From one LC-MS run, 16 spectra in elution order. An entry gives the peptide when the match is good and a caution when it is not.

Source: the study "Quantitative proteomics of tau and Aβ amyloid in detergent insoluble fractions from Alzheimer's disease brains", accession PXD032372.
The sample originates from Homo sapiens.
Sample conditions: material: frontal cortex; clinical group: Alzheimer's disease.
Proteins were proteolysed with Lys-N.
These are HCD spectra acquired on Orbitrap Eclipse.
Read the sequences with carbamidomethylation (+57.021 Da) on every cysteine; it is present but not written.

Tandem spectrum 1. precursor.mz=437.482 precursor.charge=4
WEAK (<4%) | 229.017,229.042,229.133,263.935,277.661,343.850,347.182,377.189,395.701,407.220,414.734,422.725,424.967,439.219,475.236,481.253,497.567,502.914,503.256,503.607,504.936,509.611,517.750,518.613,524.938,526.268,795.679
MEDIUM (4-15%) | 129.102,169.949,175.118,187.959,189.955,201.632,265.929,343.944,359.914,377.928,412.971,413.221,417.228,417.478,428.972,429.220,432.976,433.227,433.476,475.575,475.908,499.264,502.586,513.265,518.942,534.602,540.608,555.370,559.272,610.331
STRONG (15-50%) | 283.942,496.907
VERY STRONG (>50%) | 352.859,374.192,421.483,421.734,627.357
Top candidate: KLGGRDSRSGSPM[Oxidation]ARR [0.90]
Fragment assignments:
ion	m/z
y1	175.118
y3^2	201.632
y10^3	374.192
y14^4	377.189
y7^2	395.701
y8-CH4SO^2	407.220
precursor-CH4SO^4	421.483
precursor-CH4SO^4 iso1	421.734
precursor-H2O^4	432.976
precursor-NH3^4	433.227
precursor-NH3^4 iso1	433.476
y8^2	439.219
b10-NH3^2	499.264
y14^3	502.586
b15^3	524.938
b6-NH3	610.331
b6	627.357

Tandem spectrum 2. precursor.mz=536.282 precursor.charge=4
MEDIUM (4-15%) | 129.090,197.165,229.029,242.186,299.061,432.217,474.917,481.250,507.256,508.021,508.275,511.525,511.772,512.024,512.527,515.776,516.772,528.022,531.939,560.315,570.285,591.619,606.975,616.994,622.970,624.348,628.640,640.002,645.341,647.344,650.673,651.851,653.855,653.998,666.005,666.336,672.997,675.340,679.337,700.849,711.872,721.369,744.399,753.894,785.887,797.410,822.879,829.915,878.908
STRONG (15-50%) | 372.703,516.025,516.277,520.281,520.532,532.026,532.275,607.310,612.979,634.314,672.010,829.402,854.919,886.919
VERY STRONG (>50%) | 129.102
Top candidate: KLKDSEAELQRRHEQM[Oxidation]K [0.99]
Fragment assignments:
ion	m/z
y1-H2O	129.102
b2	242.186
y11^3	481.250
precursor-CH4SO^4	520.281
precursor-CH4SO^4 iso1	520.532
precursor-NH3^4	532.026
precursor-NH3^4 iso1	532.275
y14^3	591.619
b15^3	616.994
y15^3	634.314
b16^3	666.005
b16^3 iso1	666.336
y16^3	672.010
y11^2	721.369
y12-CH4SO^2	753.894
y12^2	785.887
y13-CH4SO^2	797.410
y13^2	829.402
y14-CH4SO^2	854.919
y14^2	886.919

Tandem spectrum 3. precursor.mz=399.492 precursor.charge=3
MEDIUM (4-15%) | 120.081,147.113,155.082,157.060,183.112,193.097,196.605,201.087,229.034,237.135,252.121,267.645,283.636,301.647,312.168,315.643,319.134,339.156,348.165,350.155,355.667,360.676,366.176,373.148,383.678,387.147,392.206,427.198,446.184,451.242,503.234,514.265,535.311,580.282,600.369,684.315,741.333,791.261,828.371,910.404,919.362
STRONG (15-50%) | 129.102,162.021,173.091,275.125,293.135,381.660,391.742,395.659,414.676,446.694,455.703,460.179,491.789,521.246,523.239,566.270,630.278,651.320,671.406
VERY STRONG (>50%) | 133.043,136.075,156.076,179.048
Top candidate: KGCFHCEVC [0.99]
Fragment assignments:
ion	m/z
immonium F	120.081
immonium C(cam)	133.043
y1	179.048
b5^2	315.643
b6-NH3^2	387.147
b6^2	395.659
b7^2	460.179
b5	630.278

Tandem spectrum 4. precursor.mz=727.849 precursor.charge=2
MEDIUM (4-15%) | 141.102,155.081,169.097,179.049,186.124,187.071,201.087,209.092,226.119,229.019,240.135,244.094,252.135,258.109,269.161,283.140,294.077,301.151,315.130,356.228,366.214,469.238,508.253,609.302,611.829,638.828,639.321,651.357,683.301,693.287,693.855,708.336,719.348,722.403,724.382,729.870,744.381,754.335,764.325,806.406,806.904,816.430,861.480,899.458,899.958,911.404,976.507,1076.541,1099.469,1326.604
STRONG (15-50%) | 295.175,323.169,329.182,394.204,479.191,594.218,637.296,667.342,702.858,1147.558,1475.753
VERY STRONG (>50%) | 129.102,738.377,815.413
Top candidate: KNLSTFAVDGKDC [0.99]
Fragment assignments:
ion	m/z
y1	179.049
b2-NH3	226.119
y2	294.077
b3	356.228
y4	479.191
y5	594.218
b12^2	638.828
y6	693.287
precursor-NH3^2	719.348
y7	764.325
b8	861.480
y8	911.404
b9	976.507
y10	1099.469
y12	1326.604

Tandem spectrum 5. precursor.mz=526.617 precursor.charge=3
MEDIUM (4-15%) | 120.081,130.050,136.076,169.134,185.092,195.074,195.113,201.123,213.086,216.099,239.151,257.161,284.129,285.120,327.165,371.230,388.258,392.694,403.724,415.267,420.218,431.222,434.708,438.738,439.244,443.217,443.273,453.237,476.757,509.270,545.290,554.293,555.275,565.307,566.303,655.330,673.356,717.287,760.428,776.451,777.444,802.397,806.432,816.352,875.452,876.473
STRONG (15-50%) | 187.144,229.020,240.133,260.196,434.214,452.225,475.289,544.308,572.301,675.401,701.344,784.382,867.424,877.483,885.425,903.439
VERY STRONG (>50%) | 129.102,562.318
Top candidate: KSNIEETTISSQKI [0.99]
Fragment assignments:
ion	m/z
internal IS	201.123
internal SQ	216.099
internal QK	257.161
y2	260.196
y3-NH3	371.230
y3	388.258
b7-H2O^2	392.694
internal SSQK	431.222
y8^2	439.244
b8-H2O^2	443.217
b8^2	452.225
y4	475.289
y5-H2O	544.308
y5-NH3	545.290
b5-H2O	554.293
b5-NH3	555.275
y5	562.318
b5	572.301
y6	675.401
b6	701.344
y7	776.451
b7-H2O	784.382
b7	802.397
y8	877.483
b8-H2O	885.425
b8	903.439

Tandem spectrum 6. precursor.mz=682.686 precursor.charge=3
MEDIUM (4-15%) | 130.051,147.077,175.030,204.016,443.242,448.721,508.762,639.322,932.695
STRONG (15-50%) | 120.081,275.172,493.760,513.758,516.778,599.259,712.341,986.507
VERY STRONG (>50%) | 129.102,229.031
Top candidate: KLDEKNNAFPCQVNIKQ [0.60]; anything else [0.40]
Fragment assignments:
ion	m/z
immonium F	120.081
y1-NH3	130.051
y1	147.077
y2	275.172
b8-NH3^2	448.721
y8^2	493.760
internal PCQVN	599.259
internal PCQVNI	712.341
y8	986.507

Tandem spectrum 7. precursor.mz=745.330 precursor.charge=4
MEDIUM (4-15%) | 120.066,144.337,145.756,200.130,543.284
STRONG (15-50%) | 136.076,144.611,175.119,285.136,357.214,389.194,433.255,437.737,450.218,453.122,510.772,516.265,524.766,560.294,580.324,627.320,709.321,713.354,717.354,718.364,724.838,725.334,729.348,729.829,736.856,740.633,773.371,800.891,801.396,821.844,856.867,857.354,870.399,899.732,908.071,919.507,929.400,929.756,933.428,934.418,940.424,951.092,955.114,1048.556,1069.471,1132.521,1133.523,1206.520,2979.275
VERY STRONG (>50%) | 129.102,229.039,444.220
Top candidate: KEIRTQYEAM[Oxidation]ASSNM[Oxidation]HEAEEWYRS [0.90]
Fragment assignments:
ion	m/z
immonium Y	136.076
b8-NH3^2	516.265
b8^2	524.766
b9^2	560.294
y14^2	856.867
b7	919.507
y7	940.424
b8	1048.556
y8	1069.471
y9	1206.520

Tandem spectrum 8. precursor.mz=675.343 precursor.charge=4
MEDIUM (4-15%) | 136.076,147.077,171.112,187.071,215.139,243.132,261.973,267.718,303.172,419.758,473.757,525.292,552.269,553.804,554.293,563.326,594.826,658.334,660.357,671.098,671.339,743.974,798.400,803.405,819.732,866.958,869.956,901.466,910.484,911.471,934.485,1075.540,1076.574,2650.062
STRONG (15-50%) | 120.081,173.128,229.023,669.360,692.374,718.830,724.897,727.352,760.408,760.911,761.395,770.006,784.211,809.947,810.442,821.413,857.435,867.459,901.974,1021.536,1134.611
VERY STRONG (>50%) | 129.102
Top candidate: KIFRQM[Oxidation]DTNNDGKLSLEEFIRGA [0.99]
Fragment assignments:
ion	m/z
immonium F	120.081
y2	147.077
y3	303.172
y5	563.326
y12^2	660.357
precursor-NH3^4	671.098
y6	692.374
b12^2	718.830
y7-H2O	803.405
y21^3	819.732
y7	821.413
y22^3	857.435
y8	934.485
y9	1021.536
y10	1134.611

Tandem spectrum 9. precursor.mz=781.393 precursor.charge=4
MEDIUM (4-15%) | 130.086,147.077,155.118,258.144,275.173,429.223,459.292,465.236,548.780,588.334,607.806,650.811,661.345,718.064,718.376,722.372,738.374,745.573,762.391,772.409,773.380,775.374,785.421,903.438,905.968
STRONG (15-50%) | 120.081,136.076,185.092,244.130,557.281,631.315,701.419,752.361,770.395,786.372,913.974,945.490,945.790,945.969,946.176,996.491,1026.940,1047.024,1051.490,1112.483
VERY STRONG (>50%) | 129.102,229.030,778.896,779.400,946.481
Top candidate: KYHIQVCTTTPCM[Oxidation]LRNSDSILEAIQK [0.90]
Fragment assignments:
ion	m/z
y1-H2O	129.102
y1-NH3	130.086
immonium Y	136.076
y2-NH3	258.144
y2	275.173
b3	429.223
y4	459.292
b7^2	465.236
b9-H2O^2	557.281
y5	588.334
b10-H2O^2	607.806
y6	701.419
y16-CH4SO^2	913.974
y16^2	945.969
y17^2	996.491
y18^2	1047.024

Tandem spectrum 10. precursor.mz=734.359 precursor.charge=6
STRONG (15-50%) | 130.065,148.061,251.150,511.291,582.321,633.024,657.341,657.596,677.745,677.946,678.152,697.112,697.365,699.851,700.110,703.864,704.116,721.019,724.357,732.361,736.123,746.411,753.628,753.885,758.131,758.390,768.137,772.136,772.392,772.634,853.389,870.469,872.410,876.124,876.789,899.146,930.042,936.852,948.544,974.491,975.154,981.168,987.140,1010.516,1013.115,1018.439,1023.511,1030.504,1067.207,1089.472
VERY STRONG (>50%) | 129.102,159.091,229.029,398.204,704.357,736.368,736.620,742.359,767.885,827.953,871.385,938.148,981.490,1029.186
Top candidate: KLQNQRGGRIFLQDIKKPDCDDWESGLNAM[Oxidation]ECALHLE [0.90]
Fragment assignments:
ion	m/z
y1	148.061
immonium W	159.091
y3	398.204
y4	511.291
y5	582.321
y6-H2O	724.357
y6	742.359
b14^2	827.953
y7-H2O	853.389
y7	871.385
b22^3	876.124
b23^3	938.148
b16^2	948.544
b24^3	981.168
y8	1018.439
b26^3	1029.186
y9	1089.472

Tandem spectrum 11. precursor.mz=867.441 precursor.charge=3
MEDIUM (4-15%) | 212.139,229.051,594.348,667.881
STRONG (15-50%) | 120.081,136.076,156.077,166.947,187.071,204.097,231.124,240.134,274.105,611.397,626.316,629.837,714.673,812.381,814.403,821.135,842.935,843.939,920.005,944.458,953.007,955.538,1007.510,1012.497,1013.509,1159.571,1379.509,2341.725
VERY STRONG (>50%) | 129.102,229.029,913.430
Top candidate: KGVQVVACLSVNDAFVTGEWGRAH [0.90]
Fragment assignments:
ion	m/z
immonium F	120.081
y1	156.077
y5	626.316
y7	812.381
y8	913.430
b9	955.538
y9	1012.497
y10	1159.571

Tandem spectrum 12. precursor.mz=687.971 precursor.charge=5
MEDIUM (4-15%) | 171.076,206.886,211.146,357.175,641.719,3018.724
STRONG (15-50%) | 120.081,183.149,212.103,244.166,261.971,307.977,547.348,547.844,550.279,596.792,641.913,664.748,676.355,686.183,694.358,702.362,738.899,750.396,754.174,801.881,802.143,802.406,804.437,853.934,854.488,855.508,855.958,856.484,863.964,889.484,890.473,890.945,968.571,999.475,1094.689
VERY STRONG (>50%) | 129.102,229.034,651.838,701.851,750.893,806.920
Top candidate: KLTQDSRM[Oxidation]ESPIPILPLPTPDAETEKLIRM [0.60]; anything else [0.40]
Fragment assignments:
ion	m/z
y11^2	651.838
b12^2	701.851
y12^2	702.362
y13^2	750.893
b14^2	806.920
y15^2	855.958

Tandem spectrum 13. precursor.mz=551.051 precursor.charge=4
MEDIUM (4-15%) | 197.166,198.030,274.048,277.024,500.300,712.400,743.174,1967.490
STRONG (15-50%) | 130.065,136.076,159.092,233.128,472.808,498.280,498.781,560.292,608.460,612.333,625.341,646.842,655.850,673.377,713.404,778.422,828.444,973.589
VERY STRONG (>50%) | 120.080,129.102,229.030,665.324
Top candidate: KLSSSIIHEIDSILGNKPYS [0.90]
Fragment assignments:
ion	m/z
immonium Y	136.076
b9^2	498.280
b9^2 iso1	498.781
b11^2	612.333
b12-H2O^2	646.842
b12^2	655.850
y6	665.324
b13^2	712.400
y7	778.422

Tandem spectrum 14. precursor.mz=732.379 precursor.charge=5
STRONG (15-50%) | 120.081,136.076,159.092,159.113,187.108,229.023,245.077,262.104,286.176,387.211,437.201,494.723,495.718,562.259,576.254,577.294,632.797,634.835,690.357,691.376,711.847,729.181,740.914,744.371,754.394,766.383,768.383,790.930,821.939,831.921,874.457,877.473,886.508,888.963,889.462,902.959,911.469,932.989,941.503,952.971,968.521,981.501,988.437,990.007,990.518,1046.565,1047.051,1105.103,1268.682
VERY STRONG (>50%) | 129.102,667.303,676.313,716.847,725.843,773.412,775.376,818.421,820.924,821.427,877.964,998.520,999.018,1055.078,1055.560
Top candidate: KRMPCAEDYLSVVLNQLCVLHEKTPVSDRVT [0.99]
Fragment assignments:
ion	m/z
immonium Y	136.076
internal SV-CO	159.113
internal SV	187.108
internal ED	245.077
internal SVV	286.176
y7^2	387.211
b7^2	437.201
b8^2	494.723
b9^2	576.254
y5	577.294
b10^2	632.797
y11^2	634.835
b11-H2O^2	667.303
b11^2	676.313
y12^2	691.376
b12-H2O^2	716.847
b12^2	725.843
y13^2	740.914
b6	744.371
b13-H2O^2	766.383
y7	773.412
b13^2	775.376
y14^2	820.924
y14^2 iso1	821.427
b14^2	831.921
y8	874.457
y15^2	877.473
y16-NH3^2	932.989
y16^2	941.503
b16^2	952.971
b8	988.437
y17-NH3^2	990.007
y17^2	998.520
y17^2 iso1	999.018
y18-NH3^2	1046.565
y18^2	1055.078
y11	1268.682

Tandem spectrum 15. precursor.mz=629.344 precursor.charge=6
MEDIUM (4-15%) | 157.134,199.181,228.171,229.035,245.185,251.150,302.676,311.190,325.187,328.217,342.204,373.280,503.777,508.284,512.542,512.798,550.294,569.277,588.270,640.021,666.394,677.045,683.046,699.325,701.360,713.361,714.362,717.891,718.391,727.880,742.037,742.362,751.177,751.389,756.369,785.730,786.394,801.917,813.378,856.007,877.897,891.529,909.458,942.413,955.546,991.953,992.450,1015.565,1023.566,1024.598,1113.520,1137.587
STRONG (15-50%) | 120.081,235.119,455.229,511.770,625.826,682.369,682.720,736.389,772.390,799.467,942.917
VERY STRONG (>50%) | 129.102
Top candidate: KIKVSNTLESRLDLIAQQMMPEVRGALFGANANR [0.60]; anything else [0.40]
Fragment assignments:
ion	m/z
immonium F	120.081
y14-NH3^2	727.880
y14^2	736.389
b14^2	799.467
y15^2	801.917
b15^2	856.007
b16^2	891.529
b17^2	955.546

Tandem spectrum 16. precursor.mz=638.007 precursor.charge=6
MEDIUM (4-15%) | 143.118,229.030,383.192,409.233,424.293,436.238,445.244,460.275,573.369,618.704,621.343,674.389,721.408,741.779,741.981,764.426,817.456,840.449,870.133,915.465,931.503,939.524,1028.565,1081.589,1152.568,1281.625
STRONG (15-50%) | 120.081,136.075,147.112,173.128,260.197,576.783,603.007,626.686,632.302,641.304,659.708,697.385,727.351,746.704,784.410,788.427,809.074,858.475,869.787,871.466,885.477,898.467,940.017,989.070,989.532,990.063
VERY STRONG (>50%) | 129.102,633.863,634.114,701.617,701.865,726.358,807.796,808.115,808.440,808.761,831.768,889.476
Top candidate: KPVVYSNTIQSLAAIVRAMDTLGIEYGDKERKADA [0.90]
Fragment assignments:
ion	m/z
immonium Y	136.075
y7^2	409.233
b4	424.293
b8-H2O^2	436.238
b8^2	445.244
y10^2	576.783
y11-H2O^2	632.302
y11^2	641.304
b6	674.389
y13^2	726.358
y20^3	746.704
y21^3	784.410
b7	788.427
y7	817.456
y23^3	831.768
b8-H2O	871.466
b8	889.476
y25^3	898.467
y8-NH3	915.465
y10	1152.568
y11	1281.625